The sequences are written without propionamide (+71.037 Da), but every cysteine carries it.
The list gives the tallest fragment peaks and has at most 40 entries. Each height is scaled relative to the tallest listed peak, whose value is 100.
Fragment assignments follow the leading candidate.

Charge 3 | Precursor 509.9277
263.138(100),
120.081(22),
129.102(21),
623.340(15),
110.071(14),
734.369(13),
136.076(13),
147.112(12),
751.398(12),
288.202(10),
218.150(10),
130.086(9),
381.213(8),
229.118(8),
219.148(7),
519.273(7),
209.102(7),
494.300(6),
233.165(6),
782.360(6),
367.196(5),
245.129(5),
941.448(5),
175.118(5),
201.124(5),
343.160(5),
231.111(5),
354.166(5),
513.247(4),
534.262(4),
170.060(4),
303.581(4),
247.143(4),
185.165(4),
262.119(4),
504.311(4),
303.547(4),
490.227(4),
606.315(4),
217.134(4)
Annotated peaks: 120.081 immonium F | 129.102 y1-H2O | 130.086 y1-NH3 | 136.076 immonium Y | 147.112 y1 | 201.124 a2 | 218.150 y2 | 229.118 b2 | 343.160 b3 | 367.196 y6-H2O++ | 381.213 y3 | 490.227 b4 | 494.300 y4 | 606.315 y5-NH3 | 623.340 y5 | 734.369 y6-NH3 | 751.398 y6
Top candidate: VENFSSIQELYAK
Match probability: 99%
Modified residues: none; Calculated monoisotopic mass: 1526.7617 Da; Precursor error: -0.3 ppm; Intensity explained: 44%; Bond coverage: 9 of 12; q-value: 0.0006; Neutral mass: 1526.761 Da; Order not shown by the fragments: V1-E2, S5-I7

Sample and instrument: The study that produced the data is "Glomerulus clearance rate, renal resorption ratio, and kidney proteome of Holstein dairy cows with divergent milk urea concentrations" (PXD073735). Taxon: Bos taurus. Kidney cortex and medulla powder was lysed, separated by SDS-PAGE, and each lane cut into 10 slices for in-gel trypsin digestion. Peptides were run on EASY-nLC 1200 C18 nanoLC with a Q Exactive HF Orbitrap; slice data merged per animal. Digested with trypsin. Spectrometer: Q Exactive HF.